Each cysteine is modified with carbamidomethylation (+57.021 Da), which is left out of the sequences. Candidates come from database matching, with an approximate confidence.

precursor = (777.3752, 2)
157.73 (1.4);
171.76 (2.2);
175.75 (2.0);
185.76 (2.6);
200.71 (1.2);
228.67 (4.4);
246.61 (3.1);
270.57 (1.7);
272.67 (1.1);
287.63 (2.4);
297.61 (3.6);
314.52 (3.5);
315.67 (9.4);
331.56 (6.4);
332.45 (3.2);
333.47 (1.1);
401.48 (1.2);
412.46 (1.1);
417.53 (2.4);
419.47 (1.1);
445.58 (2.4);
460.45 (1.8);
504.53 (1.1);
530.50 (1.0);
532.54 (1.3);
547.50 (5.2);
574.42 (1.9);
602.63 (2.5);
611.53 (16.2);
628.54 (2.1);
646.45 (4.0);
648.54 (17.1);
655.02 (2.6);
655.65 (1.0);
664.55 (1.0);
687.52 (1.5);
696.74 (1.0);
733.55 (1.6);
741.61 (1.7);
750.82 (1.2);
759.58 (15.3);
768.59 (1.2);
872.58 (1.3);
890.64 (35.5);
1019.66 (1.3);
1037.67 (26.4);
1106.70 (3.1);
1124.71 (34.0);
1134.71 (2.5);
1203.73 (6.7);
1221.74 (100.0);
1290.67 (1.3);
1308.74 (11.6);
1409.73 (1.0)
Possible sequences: {"SGTSPSFIETSEGVR": "99%"}
Molecular formula: C65H104N18O26
Matched intensity: 80%
Bond coverage: 9 of 14
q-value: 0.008
Measured neutral mass: 1552.736 Da
Residues whose order the peaks leave open: S1-T3, I8-E9, G13-R15
Interpreted peaks:
157.73 (1.4) ?;
171.76 (2.2) ?;
175.75 (2.0) ?;
185.76 (2.6) ?;
200.71 (1.2) ?;
228.67 (4.4) ?;
246.61 (3.1) ?;
270.57 (1.7) ?;
272.67 (1.1) ?;
287.63 (2.4) ?;
297.61 (3.6) ?;
314.52 (3.5) y3-NH3;
315.67 (9.4) ?;
331.56 (6.4) y3;
332.45 (3.2) ?;
333.47 (1.1) ?;
401.48 (1.2) ?;
412.46 (1.1) ?;
417.53 (2.4) ?;
419.47 (1.1) ?;
445.58 (2.4) ?;
460.45 (1.8) y4;
504.53 (1.1) ?;
530.50 (1.0) ?;
532.54 (1.3) ?;
547.50 (5.2) y5;
574.42 (1.9) ?;
602.63 (2.5) y11-H2O(2+);
611.53 (16.2) y11(2+);
628.54 (2.1) ?;
646.45 (4.0) b7-H2O;
648.54 (17.1) y6;
655.02 (2.6) y12(2+);
655.65 (1.0) ?;
664.55 (1.0) ?;
687.52 (1.5) ?;
696.74 (1.0) ?;
733.55 (1.6) ?;
741.61 (1.7) ?;
750.82 (1.2) ?;
759.58 (15.3) b8-H2O or y7-H2O;
768.59 (1.2) ?;
872.58 (1.3) ?;
890.64 (35.5) y8;
1019.66 (1.3) ?;
1037.67 (26.4) y9;
1106.70 (3.1) y10-H2O;
1124.71 (34.0) y10;
1134.71 (2.5) ?;
1203.73 (6.7) y11-H2O;
1221.74 (100.0) y11;
1290.67 (1.3) ?;
1308.74 (11.6) y12;
1409.73 (1.0) ?

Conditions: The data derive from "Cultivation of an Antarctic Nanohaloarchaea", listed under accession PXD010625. The sample: run type: fraction series; organism: Candidatus Nanohaloarchaeum antarcticus with Halorubrum lacusprofundi (enrichment co-culture); material: cells (whole cell protein extract); extract: SDS-PAGE gel slice, in-gel trypsin digest; fraction: gel slice 175-315 kDa. Protease for the digest: trypsin. The peptides were measured on Orbitrap Fusion Lumos. Low-resolution MS/MS; allow 0.5 m/z on fragment masses.